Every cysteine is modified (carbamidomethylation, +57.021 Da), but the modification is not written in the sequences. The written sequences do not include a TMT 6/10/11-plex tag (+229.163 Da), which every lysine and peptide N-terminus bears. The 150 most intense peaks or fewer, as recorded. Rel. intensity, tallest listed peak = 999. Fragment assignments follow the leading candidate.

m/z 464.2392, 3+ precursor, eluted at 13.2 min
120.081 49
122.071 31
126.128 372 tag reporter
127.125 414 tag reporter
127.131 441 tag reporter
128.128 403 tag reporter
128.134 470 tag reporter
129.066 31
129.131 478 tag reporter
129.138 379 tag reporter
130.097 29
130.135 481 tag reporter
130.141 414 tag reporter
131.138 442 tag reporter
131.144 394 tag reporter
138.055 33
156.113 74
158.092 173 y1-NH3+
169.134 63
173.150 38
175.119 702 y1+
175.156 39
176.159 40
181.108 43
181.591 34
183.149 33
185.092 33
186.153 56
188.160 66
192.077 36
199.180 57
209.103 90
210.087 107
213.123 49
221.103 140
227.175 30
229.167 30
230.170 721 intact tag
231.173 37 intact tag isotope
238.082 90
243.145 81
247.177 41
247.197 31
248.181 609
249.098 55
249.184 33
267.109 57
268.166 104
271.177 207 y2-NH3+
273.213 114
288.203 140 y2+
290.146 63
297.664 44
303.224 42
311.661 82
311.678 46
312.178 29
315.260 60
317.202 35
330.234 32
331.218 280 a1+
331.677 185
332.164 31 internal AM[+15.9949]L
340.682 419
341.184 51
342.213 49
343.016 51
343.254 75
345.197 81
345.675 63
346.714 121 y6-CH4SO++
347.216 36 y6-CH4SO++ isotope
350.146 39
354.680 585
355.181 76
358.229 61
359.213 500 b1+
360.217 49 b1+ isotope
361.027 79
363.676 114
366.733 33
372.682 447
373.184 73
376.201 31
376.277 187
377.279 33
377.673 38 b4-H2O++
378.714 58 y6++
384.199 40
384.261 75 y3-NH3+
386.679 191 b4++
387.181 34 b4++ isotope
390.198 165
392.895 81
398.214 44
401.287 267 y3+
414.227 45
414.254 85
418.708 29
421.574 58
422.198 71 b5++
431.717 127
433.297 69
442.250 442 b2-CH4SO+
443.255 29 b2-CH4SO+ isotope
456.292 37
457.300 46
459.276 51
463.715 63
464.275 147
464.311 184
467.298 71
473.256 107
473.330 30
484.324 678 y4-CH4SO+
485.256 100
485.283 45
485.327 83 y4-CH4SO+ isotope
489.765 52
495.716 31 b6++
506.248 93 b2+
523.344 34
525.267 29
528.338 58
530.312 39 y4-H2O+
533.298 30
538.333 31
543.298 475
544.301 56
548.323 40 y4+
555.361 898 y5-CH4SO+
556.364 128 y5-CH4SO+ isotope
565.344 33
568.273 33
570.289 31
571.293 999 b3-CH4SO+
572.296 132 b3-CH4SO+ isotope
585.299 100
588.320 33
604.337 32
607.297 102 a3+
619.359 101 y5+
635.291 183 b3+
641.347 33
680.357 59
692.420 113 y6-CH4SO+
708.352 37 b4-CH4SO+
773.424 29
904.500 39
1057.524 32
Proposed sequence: EM[+15.9949]EHAM[+15.9949]LIR
Confidence: 0.99
Could also be: n/a
Modifications: oxidation on M2 and oxidation on M6 | Elemental formula: C55[13C]4H100N15[15N]O18S2 | Calculated mass: 1389.6947 Da | Matched intensity: 60% | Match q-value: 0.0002 | Species: Rattus norvegicus | Precursor neutral mass: 1389.696 Da | Residues whose order the peaks leave open: none

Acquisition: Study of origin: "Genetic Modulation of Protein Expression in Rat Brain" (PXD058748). Sample species: Rattus norvegicus. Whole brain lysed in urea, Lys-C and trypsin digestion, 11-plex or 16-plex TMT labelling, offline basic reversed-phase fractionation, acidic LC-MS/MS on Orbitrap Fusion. The sample: material: whole brain. Enzymatic digestion was performed using trypsin. Instrument: Orbitrap Fusion (fragmentation by HCD).